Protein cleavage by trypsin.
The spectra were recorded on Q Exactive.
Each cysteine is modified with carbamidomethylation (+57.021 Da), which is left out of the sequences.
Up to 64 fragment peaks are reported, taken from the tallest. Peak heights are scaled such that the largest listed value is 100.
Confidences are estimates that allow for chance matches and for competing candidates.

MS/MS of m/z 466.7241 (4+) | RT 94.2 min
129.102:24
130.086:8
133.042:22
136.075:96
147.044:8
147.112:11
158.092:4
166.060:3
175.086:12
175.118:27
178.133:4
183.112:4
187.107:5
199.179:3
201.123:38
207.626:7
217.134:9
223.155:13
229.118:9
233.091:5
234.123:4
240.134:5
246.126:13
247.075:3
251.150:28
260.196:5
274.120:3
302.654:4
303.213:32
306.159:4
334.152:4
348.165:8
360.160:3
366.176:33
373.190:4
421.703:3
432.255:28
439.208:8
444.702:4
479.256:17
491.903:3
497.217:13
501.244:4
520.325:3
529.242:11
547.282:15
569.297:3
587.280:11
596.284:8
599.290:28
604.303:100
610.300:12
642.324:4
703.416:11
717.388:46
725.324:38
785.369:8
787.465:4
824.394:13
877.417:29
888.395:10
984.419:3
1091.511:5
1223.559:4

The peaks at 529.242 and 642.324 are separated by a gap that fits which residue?
The observed gap, 113.082, agrees with the residue mass of leucine or isoleucine (L/I), 113.084.

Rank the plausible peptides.
* YDIHIMDVCLGDEKR | 0.99

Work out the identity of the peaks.
133.04 = imm. C(cam); 136.08 = imm. Y; 158.09 = y1-NH3; 175.12 = y1; 201.12 = int DI-CO; 207.63 = y3-H2O^2+; 223.16 = int IH-CO; 229.12 = int DI; 246.13 = int CL-CO; 247.08 = int MD; 251.15 = int IH; 274.12 = int CL; 302.65 = y5^2+; 303.21 = y2; 360.16 = int IMD; 366.18 = int DIH; 373.19 = int VCL; 432.26 = y3; 439.21 = y7^2+; 444.70 = b7^2+; 479.26 = int DIHI; 497.22 = int HIMD; 501.24 = a4; 529.24 = b4; 547.28 = y4; 587.28 = y5-NH3; 604.30 = y5; 642.32 = b5; 717.39 = y6; 877.42 = y7; 888.40 = b7; 1091.51 = y9

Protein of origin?
protein-tyrosine-phosphatase (MEDL_67683, A0A8S3VEM1), residues 976 to 990 (other genes whose proteins hold it: 1).

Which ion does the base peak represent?
The ion y5 accounts for m/z 604.303: the last 5 residues (GDEKR), charge 1+.

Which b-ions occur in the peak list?
b4, b5 and b7.